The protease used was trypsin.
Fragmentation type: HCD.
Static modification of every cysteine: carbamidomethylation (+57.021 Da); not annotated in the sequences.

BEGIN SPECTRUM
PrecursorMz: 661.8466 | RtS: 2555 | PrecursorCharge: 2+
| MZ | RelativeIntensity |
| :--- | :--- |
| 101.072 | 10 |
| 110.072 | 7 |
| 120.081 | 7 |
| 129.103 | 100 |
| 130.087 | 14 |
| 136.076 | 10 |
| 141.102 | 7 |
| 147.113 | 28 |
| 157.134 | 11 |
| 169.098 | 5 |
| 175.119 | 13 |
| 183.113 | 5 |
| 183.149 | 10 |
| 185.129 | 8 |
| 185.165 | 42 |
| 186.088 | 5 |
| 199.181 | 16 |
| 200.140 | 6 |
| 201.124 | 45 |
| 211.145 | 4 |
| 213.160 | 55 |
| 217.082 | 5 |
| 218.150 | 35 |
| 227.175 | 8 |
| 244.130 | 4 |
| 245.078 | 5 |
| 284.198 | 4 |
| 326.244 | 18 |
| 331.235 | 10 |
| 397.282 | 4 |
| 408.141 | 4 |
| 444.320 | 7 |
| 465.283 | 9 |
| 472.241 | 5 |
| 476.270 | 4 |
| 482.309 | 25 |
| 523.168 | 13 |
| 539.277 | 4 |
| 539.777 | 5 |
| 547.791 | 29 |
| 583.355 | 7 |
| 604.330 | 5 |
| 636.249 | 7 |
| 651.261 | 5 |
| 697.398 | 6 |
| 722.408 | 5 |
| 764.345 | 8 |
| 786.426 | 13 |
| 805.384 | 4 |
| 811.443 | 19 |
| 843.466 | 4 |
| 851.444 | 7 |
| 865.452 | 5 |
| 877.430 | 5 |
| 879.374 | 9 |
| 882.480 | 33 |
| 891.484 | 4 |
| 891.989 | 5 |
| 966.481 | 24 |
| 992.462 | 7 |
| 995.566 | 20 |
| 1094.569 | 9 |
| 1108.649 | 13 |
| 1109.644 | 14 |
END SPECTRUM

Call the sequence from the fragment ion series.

Converting the precursor at m/z 661.8466 (2+) to neutral mass gives 1321.679 Da.

y series (read from the C-terminus; start 19.018, water plus a proton):
y1 147.113: +128.095 = K
y2 218.150: +71.037 = A
y3 331.235: +113.085 = L/I
y4 444.320: +113.085 = L/I
y6 722.408: +278.088 = possibly D + Y, or M + M(+15.99) (order not shown)
y7 851.444: +129.036 = E
y8 966.481: +115.037 = D
y9 1094.569: +128.088 = K
What remains between the final y ion and the whole peptide (MH+)? 228.12 = possibly D + L/I, or E + V (order not shown)

b series, N-terminal residue first, counted from a proton (1.007):
b ion 472.241: +471.234 = unidentified residues
b ion 764.345: +292.104 = possibly E + Y (order not shown)
b ion 879.374: +115.029 = D
b ion 992.462: +113.088 = L/I
Whole peptide (MH+, less water) minus the last b ion: 312.21 = maybe R + R

Given the precursor mass, the b ion at 764.345 and the y ion at 722.408 break bonds that are 163.06 apart: Y

The steps fix [228.12 Da]KDEYDLLAK, where a mass stands for residues that they leave open. I and L are not distinguished.

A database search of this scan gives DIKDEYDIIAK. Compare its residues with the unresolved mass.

DI weighs 228.111, for the gap of 228.12.
Whole peptide: calculated 1321.677 Da, measured 1321.679.

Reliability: very strong, 99%
Interpreted peaks: 129.10 y1-H2O; 130.09 y1-NH3; 136.08 imm. Y; 147.11 y1; 200.14 y2-H2O; 201.12 a2; 218.15 y2; 331.24 y3; 408.14 int. DEY; 444.32 y4; 472.24 b4; 523.17 int. DEYD; 539.28 y9-NH3 2+; 539.78 y9-NH3 2+ 13C; 547.79 y9 2+; 604.33 y10 2+; 722.41 y6; 764.35 b6; 851.44 y7; 879.37 b7; 966.48 y8; 992.46 b8; 1094.57 y9
Probably co-isolated: LVIIANNTPPLR/2 at m/z 660.90, with 175.12 y1; 213.16 b2; 326.24 b3; 482.31 y4; 583.36 y5; 697.40 y6; 811.44 y7; 882.48 y8; 995.57 y9; 1108.65 y10